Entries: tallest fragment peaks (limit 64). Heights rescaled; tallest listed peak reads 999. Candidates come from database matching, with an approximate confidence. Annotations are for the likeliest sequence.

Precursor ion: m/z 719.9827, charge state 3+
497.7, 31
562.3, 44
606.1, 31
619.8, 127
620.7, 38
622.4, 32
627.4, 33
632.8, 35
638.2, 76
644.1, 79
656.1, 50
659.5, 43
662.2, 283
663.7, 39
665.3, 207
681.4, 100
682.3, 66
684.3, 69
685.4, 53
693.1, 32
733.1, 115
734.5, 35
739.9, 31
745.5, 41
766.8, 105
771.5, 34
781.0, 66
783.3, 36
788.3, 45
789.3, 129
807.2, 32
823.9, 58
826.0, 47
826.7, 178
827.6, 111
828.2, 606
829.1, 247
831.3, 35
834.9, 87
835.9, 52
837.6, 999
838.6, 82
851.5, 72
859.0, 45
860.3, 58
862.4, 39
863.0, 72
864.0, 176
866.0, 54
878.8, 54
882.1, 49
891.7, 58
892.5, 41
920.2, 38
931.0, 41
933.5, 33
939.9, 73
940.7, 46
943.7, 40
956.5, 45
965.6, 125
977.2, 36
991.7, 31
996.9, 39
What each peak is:
m/z 789.3: y7
m/z 834.9: y14^2
m/z 965.6: y16^2 +FN
m/z 619.8: b10^2
m/z 665.3: b17^3
Putative peptide: DIFNGRKYEDMSPSTHNM[Oxidation]
Match confidence: 95%
Mods: oxidation on M18; Elemental formula: C90H136N26O32S2; Theoretical neutral mass: 2156.9255 Da; Mass error: +0.3 ppm; Matched intensity: 11%; Bonds covered: 5 of 17; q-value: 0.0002; Order not fixed by the main ion series: D1-I2, F3-N4, G5-D10, S12-N17

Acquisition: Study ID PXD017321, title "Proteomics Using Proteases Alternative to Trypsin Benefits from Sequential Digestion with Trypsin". The sample derives from Schizosaccharomyces pombe OY26. The sample: strain: oy26; material: whole cell lysate; extract: in-gel digest with AspN. Cleavage enzyme: Asp-N. Spectra were recorded on LTQ Orbitrap Elite using CID fragmentation. Fragments were measured at unit resolution, so match them within 0.5 m/z.